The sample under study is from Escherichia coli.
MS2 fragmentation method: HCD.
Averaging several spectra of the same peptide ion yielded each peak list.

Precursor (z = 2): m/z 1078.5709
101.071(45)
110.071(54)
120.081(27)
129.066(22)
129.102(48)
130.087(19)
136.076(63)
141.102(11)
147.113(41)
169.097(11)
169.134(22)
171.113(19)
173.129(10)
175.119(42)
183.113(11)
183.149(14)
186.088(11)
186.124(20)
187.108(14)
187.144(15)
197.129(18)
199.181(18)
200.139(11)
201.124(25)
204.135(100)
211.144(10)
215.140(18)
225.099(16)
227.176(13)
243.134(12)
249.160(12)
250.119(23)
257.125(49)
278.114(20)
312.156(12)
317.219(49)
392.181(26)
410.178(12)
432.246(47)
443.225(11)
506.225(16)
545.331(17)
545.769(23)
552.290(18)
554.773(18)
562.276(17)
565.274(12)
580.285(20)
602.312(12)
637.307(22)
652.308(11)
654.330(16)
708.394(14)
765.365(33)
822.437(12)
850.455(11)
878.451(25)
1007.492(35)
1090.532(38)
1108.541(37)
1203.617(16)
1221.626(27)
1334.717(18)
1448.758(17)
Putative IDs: {"GAQVSHGQLETILNYIDIGK": "99%"}
Modified residues: none
Matched intensity: 83%
Bond coverage: 17 of 19
Protein's organism: Escherichia coli
Stretches of unproven order: G1-A2, V4-S5
Fragment annotation:
mz,ion
101.071,a2
110.071,immonium H
129.066,b2
129.102,y1-H2O
130.087,y1-NH3
136.076,immonium Y
147.113,y1
171.113,int IG
186.088,int GQ
186.124,y2-H2O
187.108,y2-NH3
187.144,int TI-CO
197.129,int TI-H2O
199.181,int IL-CO
204.135,y2
215.140,int TI
225.099,int SH
227.176,int IL
243.134,int LE
250.119,int NY-CO
257.125,b3
278.114,int NY
317.219,y3
392.181,int YID
410.178,int SHGQ
432.246,y4
443.225,b5
506.225,int NYID
545.331,y5
545.769,b11-H2O++
552.290,a6
554.773,b11++
562.276,b6-H2O
580.285,b6
602.312,b12-H2O++
637.307,b7
708.394,y6
765.365,b8
822.437,y7
850.455,a9
878.451,b9
1007.492,b10
1090.532,b11-H2O
1108.541,b11
1203.617,b12-H2O
1221.626,b12
1334.717,b13
1448.758,b14